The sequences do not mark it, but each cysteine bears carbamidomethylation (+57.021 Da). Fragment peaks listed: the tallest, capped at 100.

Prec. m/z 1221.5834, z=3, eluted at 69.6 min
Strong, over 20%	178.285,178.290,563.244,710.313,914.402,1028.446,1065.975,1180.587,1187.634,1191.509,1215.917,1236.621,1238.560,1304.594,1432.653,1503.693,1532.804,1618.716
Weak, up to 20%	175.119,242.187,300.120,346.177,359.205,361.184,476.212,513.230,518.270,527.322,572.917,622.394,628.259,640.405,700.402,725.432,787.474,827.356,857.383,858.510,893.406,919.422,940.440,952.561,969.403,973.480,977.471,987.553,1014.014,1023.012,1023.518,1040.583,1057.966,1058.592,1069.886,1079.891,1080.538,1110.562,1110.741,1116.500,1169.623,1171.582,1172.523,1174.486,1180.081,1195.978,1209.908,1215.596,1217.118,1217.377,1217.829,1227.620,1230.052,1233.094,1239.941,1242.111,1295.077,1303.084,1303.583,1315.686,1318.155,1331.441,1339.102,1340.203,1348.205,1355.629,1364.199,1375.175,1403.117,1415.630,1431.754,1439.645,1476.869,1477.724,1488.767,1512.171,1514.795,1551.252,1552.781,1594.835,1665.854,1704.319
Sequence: EKVVAIFAEAEPFTPSDNVDAQLYNGFFSDADR, 99%
Modifications: none
Chemical formula: C165H240N40O55
Monoisotopic mass: 3661.7213 Da
Precursor mass error: +1.9 ppm
Source protein: Exodeoxyribonuclease I (sbcB, P04995)
Order not fixed by the main ion series: E1-A5, P12-F13, P15-N18, A31-D32
Explained peaks: [(1187.634, "b_11"), (1191.509, "y_10"), (1065.975, "y_19^2+"), (1238.560, "y_22^2+"), (1028.446, "y_9"), (1215.917, "precursor-NH3^3+"), (1304.594, "y_11"), (914.402, "y_8"), (1532.804, "b_14"), (1618.716, "y_14"), (1236.621, "b_23^2+"), (1503.693, "y_13"), (710.313, "y_6"), (1432.653, "y_12"), (563.244, "y_5"), (1058.592, "b_10"), (175.119, "y_1"), (1169.623, "b_11-H2O"), (640.405, "b_6"), (361.184, "y_3"), (1023.518, "b_19^2+ M+1"), (987.553, "b_9"), (1303.583, "y_23^2+ M+1"), (1230.052, "y_22-NH3^2+"), (1116.500, "y_20^2+"), (857.383, "y_7"), (1318.155, "b_24^2+"), (628.259, "PSDNVD internal"), (1431.754, "b_13"), (622.394, "b_6-H2O"), (1023.012, "b_19^2+"), (1014.014, "b_19-H2O^2+"), (346.177, "PFT internal"), (787.474, "b_7"), (1512.171, "y_27^2+"), (1514.795, "b_14-H2O"), (858.510, "b_8"), (1415.630, "y_12-NH3"), (1180.081, "b_22^2+"), (476.212, "y_4"), (300.120, "PSD internal"), (513.230, "PSDNV internal"), (1080.538, "b_20^2+"), (1303.084, "y_23^2+"), (1227.620, "b_23-H2O^2+"), (1174.486, "y_10-NH3"), (1040.583, "b_10-H2O"), (973.480, "b_18^2+"), (1403.117, "y_25^2+"), (1375.175, "b_25^2+"), (527.322, "b_5")]

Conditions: Species: Escherichia coli. Sample details: fraction: peptide SEC fraction 5. The proteins underwent trypsin digestion. Instrument: Orbitrap Fusion Lumos, HCD.